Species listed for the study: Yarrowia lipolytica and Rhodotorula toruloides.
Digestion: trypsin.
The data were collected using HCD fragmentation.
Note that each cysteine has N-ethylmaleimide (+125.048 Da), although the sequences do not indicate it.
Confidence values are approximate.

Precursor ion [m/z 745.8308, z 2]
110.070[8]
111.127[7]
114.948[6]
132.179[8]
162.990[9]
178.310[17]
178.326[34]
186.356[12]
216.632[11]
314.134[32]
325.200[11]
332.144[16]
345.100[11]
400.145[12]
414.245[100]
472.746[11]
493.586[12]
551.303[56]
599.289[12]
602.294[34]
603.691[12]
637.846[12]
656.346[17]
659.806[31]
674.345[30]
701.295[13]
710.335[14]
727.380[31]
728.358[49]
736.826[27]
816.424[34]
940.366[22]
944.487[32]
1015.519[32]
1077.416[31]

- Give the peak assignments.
  110.07 → immonium H
325.20 → internal PAR
332.14 → internal GHH
345.10 → b4
414.25 → y4
472.75 → y9++
551.30 → y5
602.29 → y12++
659.81 → y13++
701.30 → b14++
728.36 → y7-NH3
736.83 → parent-H2O++
816.42 → y8
940.37 → b10
944.49 → y9
1015.52 → y10
1077.42 → b11

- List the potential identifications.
  GDDGMAQAGHHPARA (confident, 99%)

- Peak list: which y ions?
  y4, y5, y8, y9, y10, y12 and y13.

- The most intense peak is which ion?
  The ion observed at m/z 414.245 is y4. It represents the last 4 residues (PARA), charge 1+.

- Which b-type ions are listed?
  b4, b10, b11 and b14.

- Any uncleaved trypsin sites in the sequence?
  1, on the C-terminal side of R14.